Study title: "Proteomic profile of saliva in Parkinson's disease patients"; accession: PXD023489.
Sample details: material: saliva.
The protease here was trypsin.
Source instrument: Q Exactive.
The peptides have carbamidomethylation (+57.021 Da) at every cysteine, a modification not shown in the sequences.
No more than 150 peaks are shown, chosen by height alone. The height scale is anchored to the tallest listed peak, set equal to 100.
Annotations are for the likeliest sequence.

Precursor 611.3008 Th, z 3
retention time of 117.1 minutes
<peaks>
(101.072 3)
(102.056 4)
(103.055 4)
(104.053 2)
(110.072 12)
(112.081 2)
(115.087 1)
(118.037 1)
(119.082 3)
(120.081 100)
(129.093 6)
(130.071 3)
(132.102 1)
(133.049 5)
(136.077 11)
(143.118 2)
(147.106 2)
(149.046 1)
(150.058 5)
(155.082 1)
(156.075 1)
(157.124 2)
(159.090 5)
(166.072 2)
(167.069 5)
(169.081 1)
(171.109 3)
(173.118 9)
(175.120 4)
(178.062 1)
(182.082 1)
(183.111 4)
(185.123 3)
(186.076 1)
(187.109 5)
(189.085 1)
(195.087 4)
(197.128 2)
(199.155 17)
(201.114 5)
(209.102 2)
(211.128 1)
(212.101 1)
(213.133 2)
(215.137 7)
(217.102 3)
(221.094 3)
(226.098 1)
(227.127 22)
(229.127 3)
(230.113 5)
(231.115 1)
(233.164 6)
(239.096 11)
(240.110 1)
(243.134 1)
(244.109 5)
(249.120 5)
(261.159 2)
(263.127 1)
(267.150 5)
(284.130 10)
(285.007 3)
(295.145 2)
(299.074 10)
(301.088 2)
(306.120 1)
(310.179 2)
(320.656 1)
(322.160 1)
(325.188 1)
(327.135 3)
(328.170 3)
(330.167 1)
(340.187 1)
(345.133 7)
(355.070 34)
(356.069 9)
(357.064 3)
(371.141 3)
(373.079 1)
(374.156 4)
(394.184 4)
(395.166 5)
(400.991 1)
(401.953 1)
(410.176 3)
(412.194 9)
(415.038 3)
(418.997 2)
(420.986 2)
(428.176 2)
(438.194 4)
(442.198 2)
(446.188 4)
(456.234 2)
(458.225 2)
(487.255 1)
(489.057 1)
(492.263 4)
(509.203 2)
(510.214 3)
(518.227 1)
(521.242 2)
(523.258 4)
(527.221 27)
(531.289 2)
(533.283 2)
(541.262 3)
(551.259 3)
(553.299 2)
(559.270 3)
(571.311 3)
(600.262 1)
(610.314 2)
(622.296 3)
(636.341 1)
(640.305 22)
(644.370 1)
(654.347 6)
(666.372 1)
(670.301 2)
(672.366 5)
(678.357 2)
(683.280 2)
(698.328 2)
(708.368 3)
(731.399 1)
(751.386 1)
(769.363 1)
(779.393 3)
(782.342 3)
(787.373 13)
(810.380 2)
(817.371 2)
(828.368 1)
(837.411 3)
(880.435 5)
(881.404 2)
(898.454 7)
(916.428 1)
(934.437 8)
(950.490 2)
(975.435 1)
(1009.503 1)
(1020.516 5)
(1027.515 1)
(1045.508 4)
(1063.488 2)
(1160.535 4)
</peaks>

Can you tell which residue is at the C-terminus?
Alanine, written A.

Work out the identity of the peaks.
- y3 +GHA, 284.130
- y4 +Q, 412.194
- y5 +D, 527.221
- y6 +I, 640.305
- y6^2, 320.656
- y7 +F, 787.373
- y7^2, 394.184
- y8 +F, 934.437
- y9 +E, 1063.488
- y10 +P, 1160.535
- b5, 571.311
- b6 +T, 672.366
- b8 +PE, 898.454
- b9 +F, 1045.508
- y2-H2O, 209.102
- y4-NH3, 395.166
- y5-H2O, 509.203
- y6-H2O, 622.296
- y7-H2O, 769.363
- y8-H2O, 916.428
- b5-H2O, 553.299
- b6-H2O, 654.347
- b7-H2O, 751.386
- b8-H2O, 880.435
- b9-H2O, 1027.515
- GH internal, 195.087
- LT-H2O internal, 197.128
- TQ-H2O internal, 212.101
- LT internal, 215.137
- TQ internal, 230.113
- FI-CO internal, 233.164
- FI internal, 261.159
- FF-CO internal, 267.150
- FF internal, 295.145
- TQDT internal, 446.188
- LTQD internal, 458.225
- PEFF internal, 521.242
- FFID internal, 523.258
- Imm-Q, 101.072
- Imm-E, 102.056
- Imm-H, 110.072
- Imm-F, 120.081
- TQ internal iso1, 231.115

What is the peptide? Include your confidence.
* ILTQDTPEFFIDQGHA	confident